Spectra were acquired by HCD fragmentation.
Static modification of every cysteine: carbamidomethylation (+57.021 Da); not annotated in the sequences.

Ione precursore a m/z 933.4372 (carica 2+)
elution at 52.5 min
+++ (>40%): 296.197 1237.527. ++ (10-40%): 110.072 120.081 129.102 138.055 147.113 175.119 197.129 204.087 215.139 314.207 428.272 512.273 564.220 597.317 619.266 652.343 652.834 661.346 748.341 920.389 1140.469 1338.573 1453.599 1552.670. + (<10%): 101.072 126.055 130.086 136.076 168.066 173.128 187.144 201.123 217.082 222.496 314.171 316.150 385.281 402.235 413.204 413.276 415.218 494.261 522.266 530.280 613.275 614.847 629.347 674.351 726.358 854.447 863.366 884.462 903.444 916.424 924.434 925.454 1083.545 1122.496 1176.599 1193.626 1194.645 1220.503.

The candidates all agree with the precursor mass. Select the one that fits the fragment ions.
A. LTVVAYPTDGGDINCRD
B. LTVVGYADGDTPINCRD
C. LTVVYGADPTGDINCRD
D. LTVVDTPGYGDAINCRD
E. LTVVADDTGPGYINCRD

Option D. b and y ion matches: 6 for A, 6 for B, 6 for C, 14 for D and 6 for E.

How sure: very high, 99%
Annotation:
| m/z | ion |
|---|---|
| 564.220 | y4 |
| 748.341 | y6 |
| 863.366 | y7 |
| 920.389 | y8 |
| 1140.469 | y10 |
| 1237.527 | y11 |
| 619.266 | y11^2+ |
| 1338.573 | y12 |
| 1453.599 | y13 |
| 1552.670 | y14 |
| 215.139 | b2 |
| 314.207 | b3 |
| 413.276 | b4 |
| 629.347 | b6 |
| 1220.503 | y11-NH3 |
| 197.129 | b2-H2O |
| 296.197 | b3-H2O |
| 187.144 | a2 |
| 385.281 | a4 |
| 924.434 | parent-H2O^2+ |
| 173.128 | internal TV-CO |
| 201.123 | internal TV |
| 217.082 | internal DT |
| 314.171 | internal VVD |
| 316.150 | internal VDT |
| 413.204 | internal VDTP |
| 415.218 | internal TVVD |
| 136.076 | imm Y |